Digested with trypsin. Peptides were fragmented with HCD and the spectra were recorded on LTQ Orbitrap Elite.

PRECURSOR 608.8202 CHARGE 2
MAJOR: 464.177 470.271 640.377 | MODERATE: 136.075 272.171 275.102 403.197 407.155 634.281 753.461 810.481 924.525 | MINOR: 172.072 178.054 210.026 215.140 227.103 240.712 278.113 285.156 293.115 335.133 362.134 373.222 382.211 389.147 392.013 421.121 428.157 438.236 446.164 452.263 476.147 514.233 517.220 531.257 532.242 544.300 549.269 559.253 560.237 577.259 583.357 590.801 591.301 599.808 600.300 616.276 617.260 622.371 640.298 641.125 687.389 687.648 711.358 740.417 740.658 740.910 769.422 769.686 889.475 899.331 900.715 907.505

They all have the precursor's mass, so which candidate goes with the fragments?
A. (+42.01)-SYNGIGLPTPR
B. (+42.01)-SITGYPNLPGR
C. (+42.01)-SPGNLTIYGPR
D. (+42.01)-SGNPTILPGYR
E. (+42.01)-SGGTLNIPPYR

A
How many b and y ions match? 14 for A, 1 for B, 3 for C, 1 for D and 1 for E.

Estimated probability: 99%
Fragment annotation: Imm-Y (136.075) | internal-NG (172.072) | y2 (272.171) | b2-H2O (275.102) | internal-YN (278.113) | internal-NGI (285.156) | b2 (293.115) | internal-YNG (335.133) | y3 (373.222) | b3-H2O (389.147) | b3 (407.155) | b4-H2O (446.164) | y4-H2O (452.263) | b4 (464.177) | y4 (470.271) | y10(2+) (544.300) | a5 (549.269) | b5-H2O (559.253) | b5-NH3 (560.237) | b5 (577.259) | y5 (583.357) | parent-H2O(2+) (599.808) | parent-NH3(2+) (600.300) | b6-H2O (616.276) | b6-NH3 (617.260) | y6-H2O (622.371) | b6 (634.281) | y6 (640.377) | y7 (753.461) | y8 (810.481) | y9-NH3 (907.505) | y9 (924.525)